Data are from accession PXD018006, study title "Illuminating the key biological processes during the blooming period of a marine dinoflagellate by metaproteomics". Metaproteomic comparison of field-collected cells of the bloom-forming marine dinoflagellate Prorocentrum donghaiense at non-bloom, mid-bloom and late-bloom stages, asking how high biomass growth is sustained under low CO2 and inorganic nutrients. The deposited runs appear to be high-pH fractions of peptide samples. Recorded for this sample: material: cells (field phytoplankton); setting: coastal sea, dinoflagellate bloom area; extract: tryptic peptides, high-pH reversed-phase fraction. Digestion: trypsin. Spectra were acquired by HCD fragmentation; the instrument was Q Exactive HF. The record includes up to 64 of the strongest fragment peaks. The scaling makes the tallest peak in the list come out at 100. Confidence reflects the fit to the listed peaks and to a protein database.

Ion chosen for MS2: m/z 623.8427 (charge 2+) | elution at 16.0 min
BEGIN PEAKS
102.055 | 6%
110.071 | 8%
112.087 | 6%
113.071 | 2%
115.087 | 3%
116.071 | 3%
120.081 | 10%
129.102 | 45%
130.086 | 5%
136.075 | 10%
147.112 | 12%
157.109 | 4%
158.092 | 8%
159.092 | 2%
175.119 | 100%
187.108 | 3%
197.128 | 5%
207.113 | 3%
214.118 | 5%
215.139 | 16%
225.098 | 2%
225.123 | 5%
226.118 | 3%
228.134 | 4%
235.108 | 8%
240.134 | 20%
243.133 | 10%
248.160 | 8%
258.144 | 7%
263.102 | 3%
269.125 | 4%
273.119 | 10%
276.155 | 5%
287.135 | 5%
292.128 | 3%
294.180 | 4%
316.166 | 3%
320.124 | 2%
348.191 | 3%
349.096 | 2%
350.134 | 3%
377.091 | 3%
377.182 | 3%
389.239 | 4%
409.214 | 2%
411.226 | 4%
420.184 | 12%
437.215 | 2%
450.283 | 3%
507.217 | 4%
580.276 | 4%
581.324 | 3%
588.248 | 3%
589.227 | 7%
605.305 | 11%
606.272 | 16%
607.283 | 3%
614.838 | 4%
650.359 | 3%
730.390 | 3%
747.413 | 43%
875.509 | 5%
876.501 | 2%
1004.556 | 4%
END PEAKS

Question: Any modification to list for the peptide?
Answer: The answer is no.

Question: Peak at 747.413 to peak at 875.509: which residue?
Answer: Peak-to-peak difference 128.096; matches lysine (K), residue mass 128.095.

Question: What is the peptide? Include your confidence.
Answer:
#1 ELEKPAEFKR [0.99]

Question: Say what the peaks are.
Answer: 102.055 [a1] | 112.087 [immonium R-NH3] | 120.081 [immonium F] | 157.109 [y1-H2O] | 158.092 [y1-NH3] | 175.119 [y1] | 215.139 [a2] | 225.123 [b2-H2O] | 240.134 [internal EK-H2O] | 243.133 [b2] | 258.144 [internal EK] | 450.283 [y3] | 614.838 [p-H2O²⁺] | 650.359 [y5] | 730.390 [y6-NH3] | 747.413 [y6] | 875.509 [y7] | 1004.556 [y8]

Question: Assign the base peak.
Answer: m/z 175.119: y1, the last residue (R), charge 1+.